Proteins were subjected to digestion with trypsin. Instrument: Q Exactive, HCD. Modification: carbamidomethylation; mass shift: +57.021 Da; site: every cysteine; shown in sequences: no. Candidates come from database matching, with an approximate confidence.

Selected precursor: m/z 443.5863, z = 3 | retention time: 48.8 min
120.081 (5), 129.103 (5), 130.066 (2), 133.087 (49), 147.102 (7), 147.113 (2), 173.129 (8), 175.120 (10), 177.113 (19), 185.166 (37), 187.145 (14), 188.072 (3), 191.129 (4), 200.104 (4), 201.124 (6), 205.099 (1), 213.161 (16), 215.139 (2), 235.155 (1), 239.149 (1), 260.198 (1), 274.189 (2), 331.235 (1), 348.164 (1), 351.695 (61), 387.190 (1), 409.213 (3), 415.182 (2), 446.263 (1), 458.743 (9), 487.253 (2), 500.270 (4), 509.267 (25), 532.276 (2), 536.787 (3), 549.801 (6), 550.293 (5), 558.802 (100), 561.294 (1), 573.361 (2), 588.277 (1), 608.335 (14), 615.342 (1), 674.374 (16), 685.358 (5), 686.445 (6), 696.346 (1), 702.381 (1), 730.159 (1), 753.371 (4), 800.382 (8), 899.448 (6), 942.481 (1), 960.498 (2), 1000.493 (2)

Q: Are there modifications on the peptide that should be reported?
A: No modifications to list.

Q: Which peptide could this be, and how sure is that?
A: LVVTVDGQWRR (prob. 0.99)

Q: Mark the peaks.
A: 173.129: int VT-CO | 175.120: y1 | 185.166: a2 | 201.124: int VT | 213.161: b2 | 351.695: y5++ | 409.213: y6++ | 458.743: y7++ | 500.270: y3-NH3 | 509.267: y8++ | 549.801: y9-H2O++ | 550.293: y9-NH3++ | 558.802: y9++ | 608.335: y10++ | 685.358: y5-NH3 | 702.381: y5 | 800.382: y6-NH3 | 899.448: y7-NH3 | 1000.493: y8-NH3

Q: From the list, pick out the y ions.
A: y1, y5, y6, y7, y8, y9 and y10.

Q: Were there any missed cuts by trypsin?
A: Yes; the enzyme missed 1, after R10.

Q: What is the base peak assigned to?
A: The ion y9++ gives the peak at m/z 558.802; it corresponds to the last 9 residues (VTVDGQWRR), charge 2+.